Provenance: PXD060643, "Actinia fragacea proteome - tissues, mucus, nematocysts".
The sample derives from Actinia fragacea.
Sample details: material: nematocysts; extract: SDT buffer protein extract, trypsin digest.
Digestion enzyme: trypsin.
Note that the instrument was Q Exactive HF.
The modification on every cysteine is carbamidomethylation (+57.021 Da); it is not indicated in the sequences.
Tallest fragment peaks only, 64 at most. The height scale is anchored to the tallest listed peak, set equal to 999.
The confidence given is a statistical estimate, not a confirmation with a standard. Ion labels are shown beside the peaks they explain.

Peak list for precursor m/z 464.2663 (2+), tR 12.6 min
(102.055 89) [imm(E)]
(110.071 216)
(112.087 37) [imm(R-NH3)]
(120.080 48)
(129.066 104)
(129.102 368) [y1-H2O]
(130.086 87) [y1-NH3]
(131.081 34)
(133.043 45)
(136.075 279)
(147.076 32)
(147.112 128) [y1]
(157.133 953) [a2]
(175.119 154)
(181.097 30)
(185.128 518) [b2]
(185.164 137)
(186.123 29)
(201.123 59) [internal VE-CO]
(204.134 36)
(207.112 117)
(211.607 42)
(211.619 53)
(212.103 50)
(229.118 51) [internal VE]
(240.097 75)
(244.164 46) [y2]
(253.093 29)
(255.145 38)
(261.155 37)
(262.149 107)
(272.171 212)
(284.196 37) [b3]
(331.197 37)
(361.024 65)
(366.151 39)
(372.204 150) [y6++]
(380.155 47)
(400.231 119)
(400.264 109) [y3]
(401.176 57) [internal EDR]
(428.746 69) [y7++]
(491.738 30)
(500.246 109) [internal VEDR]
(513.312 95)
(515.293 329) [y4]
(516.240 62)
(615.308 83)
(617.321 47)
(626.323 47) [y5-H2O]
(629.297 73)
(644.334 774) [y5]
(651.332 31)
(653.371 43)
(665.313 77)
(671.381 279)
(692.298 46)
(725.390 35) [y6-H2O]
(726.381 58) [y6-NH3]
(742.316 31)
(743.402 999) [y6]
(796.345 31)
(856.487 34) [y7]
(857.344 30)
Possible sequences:
  ALVEDRPK, almost certain
Molecular formula: C40H70N12O13
Precursor error: -0.5 ppm
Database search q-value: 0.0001
From protein: E1 ubiquitin-activating enzyme (LOC116294644, A0A6P8HP33)
Protein positions: 697-704
Residues the ladder does not order: none